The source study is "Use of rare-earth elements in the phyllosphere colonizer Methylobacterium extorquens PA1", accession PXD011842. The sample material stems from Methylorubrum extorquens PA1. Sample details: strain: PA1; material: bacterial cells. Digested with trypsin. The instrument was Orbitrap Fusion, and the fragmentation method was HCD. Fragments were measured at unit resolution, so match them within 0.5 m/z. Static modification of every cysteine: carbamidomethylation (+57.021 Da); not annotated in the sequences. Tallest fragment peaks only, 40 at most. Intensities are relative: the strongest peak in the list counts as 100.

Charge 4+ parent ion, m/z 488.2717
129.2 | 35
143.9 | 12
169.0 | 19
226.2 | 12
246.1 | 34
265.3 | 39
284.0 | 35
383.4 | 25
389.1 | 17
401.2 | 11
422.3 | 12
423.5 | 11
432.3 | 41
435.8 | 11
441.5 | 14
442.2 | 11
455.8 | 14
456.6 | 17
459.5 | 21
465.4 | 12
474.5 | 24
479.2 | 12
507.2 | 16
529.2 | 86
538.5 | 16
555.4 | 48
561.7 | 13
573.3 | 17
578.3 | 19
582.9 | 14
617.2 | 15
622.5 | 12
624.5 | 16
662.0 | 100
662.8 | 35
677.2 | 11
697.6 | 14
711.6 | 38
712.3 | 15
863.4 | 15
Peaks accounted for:
246.1: y2 +VK
432.3: y4 +AD
529.2: y5 +P
265.3: y5 2+
573.3: b5
561.7: b10 2+
662.0: b12 2+ +AE
711.6: b13 2+ +V
507.2: b14 3+ +P
129.2: y1-H2O
226.2: b2-H2O
Ranking:
1. SREEAKPKPVAEVPADVK: 90%
PTMs: none | Theoretical neutral mass: 1949.0582 Da | Mass error: -0.3 ppm | Intensity explained: 46% | Bond coverage: 6 of 17 | Protein: Large-conductance mechanosensitive channel (mscL, A9W5W6) | Residues: 110-127 | Taxon: Methylorubrum extorquens